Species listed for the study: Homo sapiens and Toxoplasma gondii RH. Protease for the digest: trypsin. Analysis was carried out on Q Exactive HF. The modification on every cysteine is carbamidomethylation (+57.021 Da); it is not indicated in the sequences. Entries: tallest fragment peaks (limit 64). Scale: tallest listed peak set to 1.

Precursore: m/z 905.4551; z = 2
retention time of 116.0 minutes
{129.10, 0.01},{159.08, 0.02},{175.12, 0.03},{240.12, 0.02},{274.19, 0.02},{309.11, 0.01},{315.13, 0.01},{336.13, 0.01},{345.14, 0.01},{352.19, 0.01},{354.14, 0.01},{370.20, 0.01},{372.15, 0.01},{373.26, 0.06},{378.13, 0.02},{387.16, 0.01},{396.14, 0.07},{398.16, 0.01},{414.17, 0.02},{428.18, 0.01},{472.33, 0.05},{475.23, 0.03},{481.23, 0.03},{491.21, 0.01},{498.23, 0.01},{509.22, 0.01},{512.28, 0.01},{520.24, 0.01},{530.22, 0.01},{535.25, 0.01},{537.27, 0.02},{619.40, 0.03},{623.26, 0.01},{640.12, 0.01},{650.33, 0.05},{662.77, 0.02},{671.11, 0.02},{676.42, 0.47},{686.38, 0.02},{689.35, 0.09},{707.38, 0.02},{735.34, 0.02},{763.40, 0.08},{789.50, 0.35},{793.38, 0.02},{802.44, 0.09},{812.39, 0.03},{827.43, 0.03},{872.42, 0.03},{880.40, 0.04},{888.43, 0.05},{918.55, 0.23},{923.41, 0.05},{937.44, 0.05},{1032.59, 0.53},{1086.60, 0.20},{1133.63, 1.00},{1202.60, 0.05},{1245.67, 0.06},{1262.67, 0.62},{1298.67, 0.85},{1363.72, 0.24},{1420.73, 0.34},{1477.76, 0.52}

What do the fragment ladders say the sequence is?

With m/z 905.4551 and charge 2+, the precursor has a neutral mass of 1808.896 Da.

Series: y; read from: C-terminus; start: water plus a proton (19.018):
y1 175.12: +156.10 = R
y2 274.19: +99.07 = V
y3 373.26: +99.07 = V
y4 472.33: +99.07 = V
y5 619.40: +147.07 = F
y6 676.42: +57.02 = G
y7 789.50: +113.08 = L/I
y8 918.55: +129.05 = E
y9 1032.59: +114.04 = N
y10 1133.63: +101.04 = T
y11 1262.67: +129.04 = E
y12 1363.72: +101.05 = T
y13 1420.73: +57.01 = G
y14 1477.76: +57.03 = G
Between the last y ion and the whole peptide (MH+): 332.14 = a gap that this step does not resolve

Sequence with mass gaps: [332.14]GGTETNELGFVVVR. I and L are not distinguished.

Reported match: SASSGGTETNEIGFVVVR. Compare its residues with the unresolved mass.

- SASS: calculated 332.133, observed 332.14
Calculated mass 1808.890 Da; observed 1808.896 Da.

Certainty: confident, 99%
Interpreted peaks: 175.12 -> y1 +R; 274.19 -> y2 +V; 373.26 -> y3 +V; 472.33 -> y4 +V; 619.40 -> y5 +F; 676.42 -> y6 +G; 789.50 -> y7 +I; 918.55 -> y8 +E; 1032.59 -> y9 +N; 1133.63 -> y10 +T; 1262.67 -> y11 +E; 1363.72 -> y12 +T; 1420.73 -> y13 +G; 1477.76 -> y14 +G; 159.08 -> b2 +SA; 1245.67 -> y11-NH3; 315.13 -> b4-H2O; 372.15 -> b5-H2O; 530.22 -> b7-H2O; 345.14 -> ETN internal